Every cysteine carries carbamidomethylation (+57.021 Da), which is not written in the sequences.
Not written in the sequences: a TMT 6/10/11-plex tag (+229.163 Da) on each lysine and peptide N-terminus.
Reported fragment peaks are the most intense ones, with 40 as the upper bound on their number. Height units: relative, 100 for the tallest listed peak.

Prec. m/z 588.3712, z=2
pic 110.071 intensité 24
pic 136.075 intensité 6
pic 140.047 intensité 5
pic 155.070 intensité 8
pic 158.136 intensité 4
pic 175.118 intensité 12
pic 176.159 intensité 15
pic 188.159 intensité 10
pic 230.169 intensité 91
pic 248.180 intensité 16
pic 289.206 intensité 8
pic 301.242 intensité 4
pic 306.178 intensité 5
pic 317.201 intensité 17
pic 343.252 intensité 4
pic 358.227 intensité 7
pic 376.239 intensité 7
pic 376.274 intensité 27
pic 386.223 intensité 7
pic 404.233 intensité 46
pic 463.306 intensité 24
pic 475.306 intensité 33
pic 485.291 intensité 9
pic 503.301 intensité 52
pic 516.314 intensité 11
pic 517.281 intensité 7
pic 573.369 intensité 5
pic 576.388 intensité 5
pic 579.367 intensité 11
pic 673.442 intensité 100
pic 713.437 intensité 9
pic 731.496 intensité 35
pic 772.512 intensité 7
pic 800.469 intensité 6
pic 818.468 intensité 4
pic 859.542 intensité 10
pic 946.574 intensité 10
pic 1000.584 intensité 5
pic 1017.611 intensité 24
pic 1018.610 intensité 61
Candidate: SSVPISK
Confidence: very strong
Mods: only the fixed ones; Formula: C47[13C]8H96N10[15N]2O15; Theoretical neutral mass: 1174.7327 Da; Precursor mass error: -4.1 ppm; Matched intensity: 62%; Cleavages seen: 6 of 6; Protein match: Methylcrotonoyl-CoA carboxylase subunit alpha, mitochondrial (NEMVEDRAFT_v1g162924, A7RUP0); Protein's organism: Nematostella vectensis; Precursor neutral mass: 1174.728 Da
Peak labels: {"376.27": "y1", "463.31": "y2", "576.39": "y3", "673.44": "y4", "772.51": "y5", "859.54": "y6", "317.20": "b1", "404.23": "b2", "503.30": "b3", "713.44": "b5", "800.47": "b6", "386.22": "b2-H2O", "485.29": "b3-H2O", "289.21": "a1", "376.24": "a2", "475.31": "a3", "579.37": "p-H2O++", "230.17": "tag ion"}

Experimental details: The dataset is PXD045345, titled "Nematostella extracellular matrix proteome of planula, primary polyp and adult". In terms of species, the sample is from Nematostella vectensis. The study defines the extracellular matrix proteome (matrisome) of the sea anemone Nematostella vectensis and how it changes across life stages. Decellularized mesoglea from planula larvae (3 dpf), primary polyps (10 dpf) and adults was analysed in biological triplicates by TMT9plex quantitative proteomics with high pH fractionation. Sample details: material: decellularized mesoglea (extracellular matrix). The proteins had been digested by trypsin. The mass spectrometer used for acquisition was Q Exactive.